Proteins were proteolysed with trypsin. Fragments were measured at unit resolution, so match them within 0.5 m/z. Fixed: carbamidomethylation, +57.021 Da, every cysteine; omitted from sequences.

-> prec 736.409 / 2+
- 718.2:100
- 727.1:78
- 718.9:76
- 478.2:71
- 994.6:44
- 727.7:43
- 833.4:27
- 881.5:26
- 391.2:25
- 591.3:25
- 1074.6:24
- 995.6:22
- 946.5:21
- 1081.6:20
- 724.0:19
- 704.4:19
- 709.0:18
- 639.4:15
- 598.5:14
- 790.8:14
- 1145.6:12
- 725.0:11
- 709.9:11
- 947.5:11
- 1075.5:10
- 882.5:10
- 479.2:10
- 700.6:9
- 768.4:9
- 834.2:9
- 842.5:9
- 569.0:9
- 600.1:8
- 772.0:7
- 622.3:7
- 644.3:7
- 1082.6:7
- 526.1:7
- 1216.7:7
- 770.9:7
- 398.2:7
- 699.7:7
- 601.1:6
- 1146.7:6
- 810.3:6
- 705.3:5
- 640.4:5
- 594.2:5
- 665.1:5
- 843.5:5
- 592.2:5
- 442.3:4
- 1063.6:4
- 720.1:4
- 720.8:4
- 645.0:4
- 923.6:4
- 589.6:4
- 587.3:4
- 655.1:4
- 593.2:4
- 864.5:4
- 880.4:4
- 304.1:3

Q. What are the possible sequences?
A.
  ALAAAQLELLSSER, 99%

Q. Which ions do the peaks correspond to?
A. precursor-H2O++ = 727.1, y4 = 478.2, b10 = 994.6, y7 = 833.4, b9 = 881.5, y3 = 391.2, y5 = 591.3, y9 = 1074.6, b10 13C = 995.6, y8 = 946.5, b11 = 1081.6, y6 = 704.4, b7 = 639.4, y10 = 1145.6, y8 13C = 947.5, y9 13C = 1075.5, b9 13C = 882.5, y4 13C = 479.2, b8 = 768.4, y7 13C = 834.2, b7-NH3 = 622.3, y12++ = 644.3, b11 13C = 1082.6, b6 = 526.1, y11 = 1216.7, b5 = 398.2, y10 13C = 1146.7, y6 13C = 705.3, b7 13C = 640.4, y5 13C = 592.2, b11-H2O = 1063.6, b9-NH3 = 864.5, y2 = 304.1

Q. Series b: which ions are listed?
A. b5, b6, b7, b8, b9, b10 and b11.

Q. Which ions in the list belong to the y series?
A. y2, y3, y4, y5, y6, y7, y8, y9, y10, y11 and y12.

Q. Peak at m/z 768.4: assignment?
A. The identity of the m/z 768.4 peak is b8: the first 8 residues (ALAAAQLE), charge 1+.